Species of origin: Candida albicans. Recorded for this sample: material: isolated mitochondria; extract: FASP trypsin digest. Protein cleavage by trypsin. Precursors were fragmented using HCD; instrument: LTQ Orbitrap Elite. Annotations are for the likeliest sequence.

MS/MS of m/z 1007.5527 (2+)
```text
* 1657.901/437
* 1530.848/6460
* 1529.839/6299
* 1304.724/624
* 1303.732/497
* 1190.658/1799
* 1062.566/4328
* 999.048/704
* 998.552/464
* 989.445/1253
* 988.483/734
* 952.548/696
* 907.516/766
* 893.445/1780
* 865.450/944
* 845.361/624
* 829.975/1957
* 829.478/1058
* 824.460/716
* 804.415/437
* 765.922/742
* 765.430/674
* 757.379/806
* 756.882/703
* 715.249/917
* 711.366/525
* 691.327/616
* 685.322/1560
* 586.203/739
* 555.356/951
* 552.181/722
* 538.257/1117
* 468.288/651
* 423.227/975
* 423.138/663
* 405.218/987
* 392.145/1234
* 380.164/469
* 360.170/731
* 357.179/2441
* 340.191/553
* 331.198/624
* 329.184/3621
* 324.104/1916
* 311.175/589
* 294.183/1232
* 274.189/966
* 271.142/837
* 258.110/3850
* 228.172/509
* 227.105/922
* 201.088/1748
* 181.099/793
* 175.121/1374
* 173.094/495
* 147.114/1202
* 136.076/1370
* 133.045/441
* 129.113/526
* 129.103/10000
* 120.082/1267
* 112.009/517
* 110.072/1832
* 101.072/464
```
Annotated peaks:
- 175.121: y(1) +R
- 274.189: y(2) +V
- 1062.566: y(10)
- 1190.658: y(11) +K
- 1303.732: y(12) +I
- 1529.839: y(14) +PE
- 765.430: y(14)++
- 829.478: y(15)++ +K
- 907.516: y(17)++ +GV
- 201.088: b(2) +AE
- 258.110: b(3) +G
- 357.179: b(4) +V
- 711.366: b(7) +KPE
- 824.460: b(8) +I
- 952.548: b(9) +K
- 173.094: a(2)
- 329.184: a(4)
- 998.552: parent-H2O++
- 999.048: parent-NH3++
- 340.191: int. PEI
- 405.218: int. SFLG
- 468.288: int. KPEI
- 120.082: immonium F
- 829.975: y(15)++ isotope
- 1304.724: y(12) isotope
- 1530.848: y(14) isotope
Interpretation: AEGVKPEIKPASFLGSEVR, high
Formula: C90H148N24O28
Theoretical neutral mass: 2013.0895 Da
Precursor mass error: +0.7 ppm
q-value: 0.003
Protein match: Cytochrome b-c1 complex reductase subunit, mitochondrial (COR1, A0A1D8PP59)
Neutral mass: 2013.091 Da
Specificity: one end was not made by the enzyme
Stretches of unproven order: A1-E2, P6-E7, P10-E17